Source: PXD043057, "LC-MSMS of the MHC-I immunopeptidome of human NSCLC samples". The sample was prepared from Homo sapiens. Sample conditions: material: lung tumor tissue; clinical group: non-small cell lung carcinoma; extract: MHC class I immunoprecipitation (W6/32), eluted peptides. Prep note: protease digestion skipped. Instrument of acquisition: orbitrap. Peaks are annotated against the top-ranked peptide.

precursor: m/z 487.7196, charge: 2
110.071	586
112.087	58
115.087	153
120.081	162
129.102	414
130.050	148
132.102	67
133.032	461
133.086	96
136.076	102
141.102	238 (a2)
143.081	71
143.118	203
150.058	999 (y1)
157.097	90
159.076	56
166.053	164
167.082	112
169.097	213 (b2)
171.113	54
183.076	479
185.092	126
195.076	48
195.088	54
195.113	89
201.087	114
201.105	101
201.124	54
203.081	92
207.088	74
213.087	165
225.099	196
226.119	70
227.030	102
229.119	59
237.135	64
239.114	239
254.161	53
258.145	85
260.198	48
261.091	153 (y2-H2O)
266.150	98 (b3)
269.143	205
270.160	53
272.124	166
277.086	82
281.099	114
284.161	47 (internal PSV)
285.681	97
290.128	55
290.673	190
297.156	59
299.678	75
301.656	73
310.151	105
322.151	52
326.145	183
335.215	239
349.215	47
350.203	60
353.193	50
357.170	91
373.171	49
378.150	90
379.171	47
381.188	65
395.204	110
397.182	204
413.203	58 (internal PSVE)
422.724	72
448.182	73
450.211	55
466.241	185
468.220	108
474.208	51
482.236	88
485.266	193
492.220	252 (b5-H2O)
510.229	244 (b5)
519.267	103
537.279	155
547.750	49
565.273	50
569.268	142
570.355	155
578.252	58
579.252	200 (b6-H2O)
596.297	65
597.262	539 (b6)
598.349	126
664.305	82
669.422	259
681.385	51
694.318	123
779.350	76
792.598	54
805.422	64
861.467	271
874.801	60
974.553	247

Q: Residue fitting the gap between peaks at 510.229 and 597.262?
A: The difference is 87.033, which corresponds to serine (S), residue mass 87.032.

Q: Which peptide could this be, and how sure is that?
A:
- APPM(ox)PSVEM: 0.90

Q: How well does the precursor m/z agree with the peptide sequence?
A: The calculated m/z equals 487.7197; accordingly, the error equals -0.2 ppm.

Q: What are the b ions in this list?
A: b2, b3, b5 and b6.